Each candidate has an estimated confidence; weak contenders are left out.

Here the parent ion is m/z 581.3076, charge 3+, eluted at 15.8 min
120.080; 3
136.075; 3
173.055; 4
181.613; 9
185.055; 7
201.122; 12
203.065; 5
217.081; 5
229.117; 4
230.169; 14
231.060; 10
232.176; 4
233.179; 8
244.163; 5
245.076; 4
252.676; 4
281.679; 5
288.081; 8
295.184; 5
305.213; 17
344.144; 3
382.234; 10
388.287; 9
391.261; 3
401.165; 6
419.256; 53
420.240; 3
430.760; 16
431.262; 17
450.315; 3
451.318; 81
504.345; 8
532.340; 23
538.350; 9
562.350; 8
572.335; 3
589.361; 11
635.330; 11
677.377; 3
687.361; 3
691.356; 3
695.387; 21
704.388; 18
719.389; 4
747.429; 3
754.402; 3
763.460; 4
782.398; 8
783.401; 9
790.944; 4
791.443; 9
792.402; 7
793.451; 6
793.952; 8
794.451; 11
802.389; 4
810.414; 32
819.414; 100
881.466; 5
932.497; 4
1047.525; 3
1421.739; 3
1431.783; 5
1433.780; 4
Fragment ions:
y1: 451.32
y3: 695.39
y4: 810.41
b1: 419.26
b2: 532.34
b3: 589.36
b4: 704.39
b5: 819.41
b6: 932.50
b7: 1047.53
y2-H2O: 562.35
y2-H2O^2+: 281.68
y3-H2O: 677.38
y4-H2O: 792.40
b3-NH3: 572.34
b4-NH3: 687.36
b5-NH3: 802.39
a1: 391.26
a2: 504.35
GD internal: 173.06
DI-CO internal: 201.12
DD-CO internal: 203.07
DE-CO internal: 217.08
DI internal: 229.12
DD internal: 231.06
DE internal: 245.08
GDD internal: 288.08
DDI internal: 344.14
IGDD internal: 401.17
whole tag: 305.21
Match: (tmtpro)-NIGDDIDDEK(tmtpro) (prob. 99%)
Elemental formula: C61[13C]14H122N14[15N]4O28
Intensity explained: 67%
Bonds covered: 8 of 9
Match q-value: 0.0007
Protein's organism: Homo sapiens
Neutral mass: 1740.901 Da
Order not shown by the fragments: D8-E9

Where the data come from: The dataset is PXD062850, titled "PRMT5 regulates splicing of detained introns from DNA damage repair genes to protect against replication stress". The sample was taken from Homo sapiens. Recorded for this sample: material: Merkel cell carcinoma cells. Protease used: trypsin. The mass spectrometer used was Orbitrap Eclipse, with HCD as the fragmentation method.